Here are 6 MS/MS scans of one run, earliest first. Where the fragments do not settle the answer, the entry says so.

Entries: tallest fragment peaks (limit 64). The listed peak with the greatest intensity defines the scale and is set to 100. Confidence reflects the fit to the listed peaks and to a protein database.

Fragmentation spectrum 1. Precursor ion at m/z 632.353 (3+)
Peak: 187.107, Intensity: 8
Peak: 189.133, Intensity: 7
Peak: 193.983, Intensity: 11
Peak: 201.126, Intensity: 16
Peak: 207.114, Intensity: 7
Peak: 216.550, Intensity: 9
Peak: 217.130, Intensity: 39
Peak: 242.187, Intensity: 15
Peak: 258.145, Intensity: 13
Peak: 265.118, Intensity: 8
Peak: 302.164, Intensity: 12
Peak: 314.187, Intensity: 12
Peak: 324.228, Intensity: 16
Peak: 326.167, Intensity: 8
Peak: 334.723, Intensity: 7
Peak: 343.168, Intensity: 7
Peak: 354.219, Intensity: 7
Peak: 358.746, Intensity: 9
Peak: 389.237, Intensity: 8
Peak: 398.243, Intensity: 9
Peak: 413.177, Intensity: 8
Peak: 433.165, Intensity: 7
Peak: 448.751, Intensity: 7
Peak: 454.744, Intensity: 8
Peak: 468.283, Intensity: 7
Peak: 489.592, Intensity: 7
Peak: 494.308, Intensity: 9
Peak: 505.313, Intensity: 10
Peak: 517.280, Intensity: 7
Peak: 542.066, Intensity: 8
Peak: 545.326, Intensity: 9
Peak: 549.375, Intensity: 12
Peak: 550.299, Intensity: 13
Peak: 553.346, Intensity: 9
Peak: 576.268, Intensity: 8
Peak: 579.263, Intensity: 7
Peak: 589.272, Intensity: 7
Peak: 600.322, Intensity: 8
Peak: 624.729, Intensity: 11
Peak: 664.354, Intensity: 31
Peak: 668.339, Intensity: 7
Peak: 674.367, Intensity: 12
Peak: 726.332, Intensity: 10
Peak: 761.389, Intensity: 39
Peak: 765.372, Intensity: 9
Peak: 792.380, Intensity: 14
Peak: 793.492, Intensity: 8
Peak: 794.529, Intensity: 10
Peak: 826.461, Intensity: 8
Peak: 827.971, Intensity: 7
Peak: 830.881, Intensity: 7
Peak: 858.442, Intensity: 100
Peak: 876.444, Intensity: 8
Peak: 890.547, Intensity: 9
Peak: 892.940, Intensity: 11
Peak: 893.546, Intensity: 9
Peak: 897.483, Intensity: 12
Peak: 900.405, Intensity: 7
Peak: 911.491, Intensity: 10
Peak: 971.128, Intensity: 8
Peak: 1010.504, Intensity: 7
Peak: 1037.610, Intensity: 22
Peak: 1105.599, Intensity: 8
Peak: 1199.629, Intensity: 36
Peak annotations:
- 550.299: y5
- 664.354: y6 +N
- 761.389: y7 +P
- 858.442: y8 +P
- 1199.629: y11 +PML
- 600.322: y11++
- 793.492: b7
- 1037.610: b9 +ML
- 187.107: y2-NH3
- 217.130: a2
- 314.187: a3
- 324.228: int PIL
- 549.375: int PPILK
Top candidate: FPPILKPMLPPNAFQGK
P(correct): 90%
Alternative assignments: none close

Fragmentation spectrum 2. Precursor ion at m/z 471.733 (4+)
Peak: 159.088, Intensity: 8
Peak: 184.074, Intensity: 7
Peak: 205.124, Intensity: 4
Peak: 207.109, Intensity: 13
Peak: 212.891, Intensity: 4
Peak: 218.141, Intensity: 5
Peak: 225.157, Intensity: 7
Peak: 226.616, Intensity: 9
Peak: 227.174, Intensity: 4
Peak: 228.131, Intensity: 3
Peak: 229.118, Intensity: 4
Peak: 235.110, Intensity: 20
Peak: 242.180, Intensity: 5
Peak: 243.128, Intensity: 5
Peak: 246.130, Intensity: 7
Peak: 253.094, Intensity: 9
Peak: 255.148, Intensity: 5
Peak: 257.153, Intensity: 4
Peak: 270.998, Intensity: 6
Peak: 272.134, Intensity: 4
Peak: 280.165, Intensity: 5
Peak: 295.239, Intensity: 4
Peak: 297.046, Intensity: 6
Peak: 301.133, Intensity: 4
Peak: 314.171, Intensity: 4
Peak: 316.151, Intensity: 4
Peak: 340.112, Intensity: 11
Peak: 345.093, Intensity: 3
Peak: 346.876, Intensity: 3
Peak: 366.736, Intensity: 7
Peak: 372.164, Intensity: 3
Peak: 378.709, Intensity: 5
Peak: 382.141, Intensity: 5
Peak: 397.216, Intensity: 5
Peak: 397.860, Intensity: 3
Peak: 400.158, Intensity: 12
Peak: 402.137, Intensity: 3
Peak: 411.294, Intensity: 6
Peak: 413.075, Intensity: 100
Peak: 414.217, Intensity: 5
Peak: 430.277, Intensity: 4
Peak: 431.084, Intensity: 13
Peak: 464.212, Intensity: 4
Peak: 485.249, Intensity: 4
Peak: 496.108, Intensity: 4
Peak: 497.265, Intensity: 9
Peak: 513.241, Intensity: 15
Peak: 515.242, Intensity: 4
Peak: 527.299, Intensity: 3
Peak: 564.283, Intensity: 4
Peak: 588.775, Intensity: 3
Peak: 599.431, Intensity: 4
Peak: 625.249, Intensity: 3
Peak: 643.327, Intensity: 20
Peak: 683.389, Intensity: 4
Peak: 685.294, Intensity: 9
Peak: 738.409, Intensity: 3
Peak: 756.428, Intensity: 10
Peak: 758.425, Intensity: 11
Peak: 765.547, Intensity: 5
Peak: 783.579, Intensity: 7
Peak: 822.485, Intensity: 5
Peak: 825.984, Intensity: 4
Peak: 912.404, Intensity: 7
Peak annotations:
- 643.327: y5
- 756.428: y6 +L
- 378.709: y6++
- 253.094: b2 +HD
- 400.158: b3 +F
- 513.241: b4 +L
- 685.294: b6 +GD
- 255.148: y2-NH3
- 738.409: y6-H2O
- 372.164: a3
- 485.249: a4
Top candidate: HDFLGDSWGILFSHPR
P(correct): 50%
Alternative assignments: none close

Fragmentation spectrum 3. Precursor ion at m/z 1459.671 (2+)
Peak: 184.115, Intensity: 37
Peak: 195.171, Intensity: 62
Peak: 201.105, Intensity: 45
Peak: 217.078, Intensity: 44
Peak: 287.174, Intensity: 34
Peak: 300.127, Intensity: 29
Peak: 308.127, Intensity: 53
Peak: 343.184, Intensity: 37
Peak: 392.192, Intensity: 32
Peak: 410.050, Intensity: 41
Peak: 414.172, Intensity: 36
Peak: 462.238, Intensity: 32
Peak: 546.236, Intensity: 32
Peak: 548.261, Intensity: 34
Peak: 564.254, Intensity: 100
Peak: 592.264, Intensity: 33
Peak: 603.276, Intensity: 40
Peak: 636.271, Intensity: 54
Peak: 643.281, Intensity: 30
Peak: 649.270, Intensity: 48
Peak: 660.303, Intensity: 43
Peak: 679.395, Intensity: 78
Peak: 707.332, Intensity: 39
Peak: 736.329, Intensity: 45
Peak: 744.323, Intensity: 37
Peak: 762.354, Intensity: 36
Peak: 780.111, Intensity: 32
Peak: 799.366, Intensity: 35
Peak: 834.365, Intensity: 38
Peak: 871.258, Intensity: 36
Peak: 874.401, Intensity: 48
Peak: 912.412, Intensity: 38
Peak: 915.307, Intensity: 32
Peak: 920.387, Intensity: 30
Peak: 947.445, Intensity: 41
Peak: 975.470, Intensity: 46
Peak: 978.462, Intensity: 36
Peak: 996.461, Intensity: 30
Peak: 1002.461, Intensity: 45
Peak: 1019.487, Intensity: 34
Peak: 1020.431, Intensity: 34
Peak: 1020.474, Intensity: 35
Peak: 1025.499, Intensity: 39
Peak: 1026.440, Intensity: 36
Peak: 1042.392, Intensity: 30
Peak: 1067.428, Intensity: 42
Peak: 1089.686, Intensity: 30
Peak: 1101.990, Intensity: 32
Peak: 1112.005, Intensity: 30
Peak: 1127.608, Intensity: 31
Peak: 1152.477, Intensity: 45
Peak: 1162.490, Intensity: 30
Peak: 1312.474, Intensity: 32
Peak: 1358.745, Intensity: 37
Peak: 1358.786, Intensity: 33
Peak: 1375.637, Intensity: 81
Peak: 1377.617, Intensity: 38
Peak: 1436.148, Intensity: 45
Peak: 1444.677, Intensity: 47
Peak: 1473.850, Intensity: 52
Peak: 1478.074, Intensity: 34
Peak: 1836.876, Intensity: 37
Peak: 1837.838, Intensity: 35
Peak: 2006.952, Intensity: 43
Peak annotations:
- 548.261: y5
- 912.412: y9
- 1025.499: y10 +L
- 1444.677: y14
- 308.127: b3 +GYS
- 649.270: b6 +FGH
- 920.387: b9 +PSS
- 1375.637: b14
- 1836.876: b18
- 947.445: b19++ +G
- 2006.952: b20 +L
- 217.078: y2-H2O
Top candidate: GYSFGHPSSVAGEVVFNTGLGGYSEALTD
P(correct): 75%
Alternative assignments: none close

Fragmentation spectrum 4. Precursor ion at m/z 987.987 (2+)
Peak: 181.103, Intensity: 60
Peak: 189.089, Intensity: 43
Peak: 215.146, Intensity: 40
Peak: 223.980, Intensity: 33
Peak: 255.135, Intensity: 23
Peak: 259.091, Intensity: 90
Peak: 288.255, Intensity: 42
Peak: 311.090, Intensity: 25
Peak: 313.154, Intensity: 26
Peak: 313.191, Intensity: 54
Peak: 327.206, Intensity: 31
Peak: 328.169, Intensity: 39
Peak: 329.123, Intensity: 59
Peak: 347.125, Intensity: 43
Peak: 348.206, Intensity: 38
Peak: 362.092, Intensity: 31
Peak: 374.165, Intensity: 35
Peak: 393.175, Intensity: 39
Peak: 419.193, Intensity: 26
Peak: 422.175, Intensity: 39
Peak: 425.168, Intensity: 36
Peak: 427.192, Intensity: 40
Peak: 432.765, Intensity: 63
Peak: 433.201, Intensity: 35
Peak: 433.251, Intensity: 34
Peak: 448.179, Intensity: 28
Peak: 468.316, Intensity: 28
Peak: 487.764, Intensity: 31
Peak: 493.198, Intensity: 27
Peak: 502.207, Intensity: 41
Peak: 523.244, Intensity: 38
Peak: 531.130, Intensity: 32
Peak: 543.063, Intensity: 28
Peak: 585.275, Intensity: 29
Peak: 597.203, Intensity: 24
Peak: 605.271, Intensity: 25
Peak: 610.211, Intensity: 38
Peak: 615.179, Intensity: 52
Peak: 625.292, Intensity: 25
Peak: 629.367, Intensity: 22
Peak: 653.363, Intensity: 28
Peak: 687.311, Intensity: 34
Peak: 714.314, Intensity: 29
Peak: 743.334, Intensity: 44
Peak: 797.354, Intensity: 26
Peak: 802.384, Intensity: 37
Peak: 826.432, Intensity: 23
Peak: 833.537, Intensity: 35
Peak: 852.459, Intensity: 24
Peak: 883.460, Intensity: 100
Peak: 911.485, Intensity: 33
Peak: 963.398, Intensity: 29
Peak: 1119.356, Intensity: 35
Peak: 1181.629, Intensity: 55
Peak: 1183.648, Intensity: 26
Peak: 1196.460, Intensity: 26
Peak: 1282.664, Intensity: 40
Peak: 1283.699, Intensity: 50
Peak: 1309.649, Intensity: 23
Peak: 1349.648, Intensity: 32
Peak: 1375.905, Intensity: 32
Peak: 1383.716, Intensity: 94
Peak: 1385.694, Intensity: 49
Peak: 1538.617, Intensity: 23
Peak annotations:
- 826.432: y6
- 883.460: y7 +G
- 1181.629: y10 +NAL
- 1282.664: y11 +T
- 1383.716: y12 +T
- 493.198: b4
- 189.089: a2
Top candidate: SEEFVTTNALGLVEFYR
P(correct): 75%
Alternative assignments: none close

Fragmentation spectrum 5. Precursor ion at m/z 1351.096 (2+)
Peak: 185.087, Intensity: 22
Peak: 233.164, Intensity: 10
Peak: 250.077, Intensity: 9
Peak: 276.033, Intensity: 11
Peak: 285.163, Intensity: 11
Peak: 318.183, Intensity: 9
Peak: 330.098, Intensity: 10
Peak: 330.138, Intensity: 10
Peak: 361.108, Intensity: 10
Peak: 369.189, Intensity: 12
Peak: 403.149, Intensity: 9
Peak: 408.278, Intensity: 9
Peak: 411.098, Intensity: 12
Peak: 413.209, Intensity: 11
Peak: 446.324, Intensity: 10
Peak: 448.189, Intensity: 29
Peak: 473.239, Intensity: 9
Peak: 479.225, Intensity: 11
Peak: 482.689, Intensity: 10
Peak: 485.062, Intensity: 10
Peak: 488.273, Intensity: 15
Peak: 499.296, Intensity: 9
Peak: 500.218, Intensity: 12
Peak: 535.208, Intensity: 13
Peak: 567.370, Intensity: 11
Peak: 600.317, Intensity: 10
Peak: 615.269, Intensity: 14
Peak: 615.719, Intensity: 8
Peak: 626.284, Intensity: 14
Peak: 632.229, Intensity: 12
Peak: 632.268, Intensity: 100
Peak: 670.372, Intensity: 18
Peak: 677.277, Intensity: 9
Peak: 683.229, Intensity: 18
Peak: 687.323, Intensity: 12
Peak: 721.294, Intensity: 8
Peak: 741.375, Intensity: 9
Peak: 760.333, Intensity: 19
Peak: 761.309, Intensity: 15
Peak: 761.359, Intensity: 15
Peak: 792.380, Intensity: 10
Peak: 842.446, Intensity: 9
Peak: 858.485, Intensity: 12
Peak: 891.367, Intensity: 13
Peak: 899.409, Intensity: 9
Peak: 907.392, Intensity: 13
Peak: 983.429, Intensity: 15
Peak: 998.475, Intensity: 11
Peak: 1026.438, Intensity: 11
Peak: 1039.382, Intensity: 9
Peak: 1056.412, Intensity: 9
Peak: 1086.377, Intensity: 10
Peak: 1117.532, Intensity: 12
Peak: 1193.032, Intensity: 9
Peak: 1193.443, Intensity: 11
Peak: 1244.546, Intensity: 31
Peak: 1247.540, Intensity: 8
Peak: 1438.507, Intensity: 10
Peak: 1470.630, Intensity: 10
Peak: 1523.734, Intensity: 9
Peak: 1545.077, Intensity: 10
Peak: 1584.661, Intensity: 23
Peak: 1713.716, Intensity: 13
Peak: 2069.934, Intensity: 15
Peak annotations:
- 448.189: y4
- 535.208: y5 +S
- 632.268: y6 +P
- 760.333: y7 +Q
- 907.392: y8 +F
- 1117.532: y10 +PL
- 998.475: b8
- 1244.546: b10 +MD
- 1470.630: b12 +PE
- 1584.661: b13 +N
- 2069.934: b17
- 233.164: a2
- 500.218: int PSPSM
Top candidate: FILDGWHEMDPENPLFQPSPSMN
P(correct): 90%
Alternative assignments: none close

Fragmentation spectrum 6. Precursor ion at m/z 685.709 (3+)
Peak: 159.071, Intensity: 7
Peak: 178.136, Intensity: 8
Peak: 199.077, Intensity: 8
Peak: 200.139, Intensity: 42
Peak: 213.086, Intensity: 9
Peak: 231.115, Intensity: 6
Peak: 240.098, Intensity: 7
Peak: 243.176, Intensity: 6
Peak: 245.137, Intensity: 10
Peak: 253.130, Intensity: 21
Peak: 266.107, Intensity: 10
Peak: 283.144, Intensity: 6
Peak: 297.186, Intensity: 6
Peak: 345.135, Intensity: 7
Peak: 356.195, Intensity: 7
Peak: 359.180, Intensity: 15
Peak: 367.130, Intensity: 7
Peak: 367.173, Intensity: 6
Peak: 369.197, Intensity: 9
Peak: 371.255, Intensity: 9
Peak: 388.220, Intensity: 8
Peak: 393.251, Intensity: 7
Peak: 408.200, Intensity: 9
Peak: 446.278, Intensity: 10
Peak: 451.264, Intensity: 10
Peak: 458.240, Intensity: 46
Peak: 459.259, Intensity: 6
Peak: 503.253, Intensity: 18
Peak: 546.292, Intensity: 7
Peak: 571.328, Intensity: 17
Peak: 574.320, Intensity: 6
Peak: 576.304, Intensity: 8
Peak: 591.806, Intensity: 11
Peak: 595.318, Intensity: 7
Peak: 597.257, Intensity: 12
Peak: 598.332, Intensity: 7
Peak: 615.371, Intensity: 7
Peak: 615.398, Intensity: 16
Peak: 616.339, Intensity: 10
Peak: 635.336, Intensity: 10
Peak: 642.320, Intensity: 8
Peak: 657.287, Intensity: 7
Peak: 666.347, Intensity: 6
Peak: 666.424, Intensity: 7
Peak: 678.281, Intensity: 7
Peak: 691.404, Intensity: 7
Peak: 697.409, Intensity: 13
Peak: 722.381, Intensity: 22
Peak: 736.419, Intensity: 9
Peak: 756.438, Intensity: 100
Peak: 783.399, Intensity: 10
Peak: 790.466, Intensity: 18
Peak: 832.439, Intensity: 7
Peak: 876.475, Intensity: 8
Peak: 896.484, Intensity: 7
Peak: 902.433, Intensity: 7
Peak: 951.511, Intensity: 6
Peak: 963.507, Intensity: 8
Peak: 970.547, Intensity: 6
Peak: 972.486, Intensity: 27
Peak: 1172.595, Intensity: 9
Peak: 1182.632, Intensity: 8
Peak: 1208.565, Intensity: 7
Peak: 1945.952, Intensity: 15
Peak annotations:
- 388.220: y3 +VNR
- 459.259: y4 +A
- 546.292: y5 +S
- 756.438: y7 +PL
- 1182.632: y11
- 356.195: b3 +[+43.0058]-IAQ
- 503.253: b4 +F
- 616.339: b5 +L
- 970.547: b9
- 598.332: b5-H2O
- 200.139: a2
Top candidate: [+43.0058]-IAQFLSGIPETVPLSAVNR
P(correct): 35%
Alternative assignments: none close

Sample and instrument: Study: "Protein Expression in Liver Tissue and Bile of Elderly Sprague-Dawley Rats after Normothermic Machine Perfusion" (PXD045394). The sample analysed here came from Rattus norvegicus. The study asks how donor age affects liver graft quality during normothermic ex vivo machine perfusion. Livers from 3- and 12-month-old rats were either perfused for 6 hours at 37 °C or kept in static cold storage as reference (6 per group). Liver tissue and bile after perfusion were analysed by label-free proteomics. Liver tissue homogenized and lyophilized; bile after 6 h perfusion; FASP digestion and desalting; nanoHPLC (UltiMate 3000) coupled to ESI-QTOF Impact II; ProteinScape label-free quantification, emPAI for bile. Digestion of the proteins employed trypsin. The instrument used was impact II.